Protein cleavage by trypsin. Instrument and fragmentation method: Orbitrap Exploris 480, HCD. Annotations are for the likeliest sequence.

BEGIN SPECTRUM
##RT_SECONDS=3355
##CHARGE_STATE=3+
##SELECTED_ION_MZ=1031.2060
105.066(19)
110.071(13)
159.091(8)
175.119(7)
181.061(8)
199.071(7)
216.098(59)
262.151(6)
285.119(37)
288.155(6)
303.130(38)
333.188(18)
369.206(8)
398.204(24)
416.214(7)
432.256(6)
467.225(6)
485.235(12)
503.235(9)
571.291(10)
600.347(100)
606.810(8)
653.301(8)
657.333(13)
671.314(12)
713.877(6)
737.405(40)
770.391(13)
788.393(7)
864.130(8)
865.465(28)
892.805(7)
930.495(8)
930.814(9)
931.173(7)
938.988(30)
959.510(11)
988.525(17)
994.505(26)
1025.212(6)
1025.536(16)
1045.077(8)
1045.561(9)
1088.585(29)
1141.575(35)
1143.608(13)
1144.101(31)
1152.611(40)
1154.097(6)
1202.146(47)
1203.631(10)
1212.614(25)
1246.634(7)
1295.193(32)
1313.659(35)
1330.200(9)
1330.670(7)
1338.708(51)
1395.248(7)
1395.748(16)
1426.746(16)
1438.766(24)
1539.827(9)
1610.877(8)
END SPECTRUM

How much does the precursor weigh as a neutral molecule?
Evaluating 3 × (m/z − 1.00728) gives 3090.596 Da.

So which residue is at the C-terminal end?
Arginine (R).

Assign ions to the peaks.
175.119 is y1 +R, 262.151 is y2 +S, 333.188 is y3 +A, 432.256 is y4 +V, 600.347 is y6 +PA, 737.405 is y7 +H, 369.206 is y7(2+), 865.465 is y8 +Q, 994.505 is y9 +E, 1141.575 is y10 +F, 571.291 is y10(2+), 1212.614 is y11 +A, 606.810 is y11(2+), 1313.659 is y12 +T, 657.333 is y12(2+), 1426.746 is y13 +L, 713.877 is y13(2+), 1539.827 is y14 +L, 1610.877 is y15 +A, 938.988 is y17(2+) +HE, 988.525 is y18(2+) +V, 1088.585 is y20(2+) +SL, 1152.611 is y21(2+) +Q, 1202.146 is y22(2+) +V, 1295.193 is y23(2+) +W, 1338.708 is y24(2+) +S, 1395.248 is y25(2+) +L, 930.495 is y25(3+), 1438.766 is y26(2+) +S, 959.510 is y26(3+), 216.098 is b2 +SQ, 303.130 is b3 +S, 416.214 is b4 +L, 788.393 is b7 +SWV, 1246.634 is b22(2+), 1330.670 is b24(2+) +PA, 1143.608 is y21-H2O(2+), 1144.101 is y21-NH3(2+), 199.071 is b2-NH3, 285.119 is b3-H2O, 398.204 is b4-H2O, 485.235 is b5-H2O, 671.314 is b6-H2O, 770.391 is b7-H2O, 1025.536 is prec-NH3(3+), 288.155 is int. SLS, 110.071 is imm. H, 159.091 is imm. W, 1395.748 is y25(2+) isotope

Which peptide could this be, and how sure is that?
SQSLSWVQSLVHEALLTAFEQHPAVASR (99%)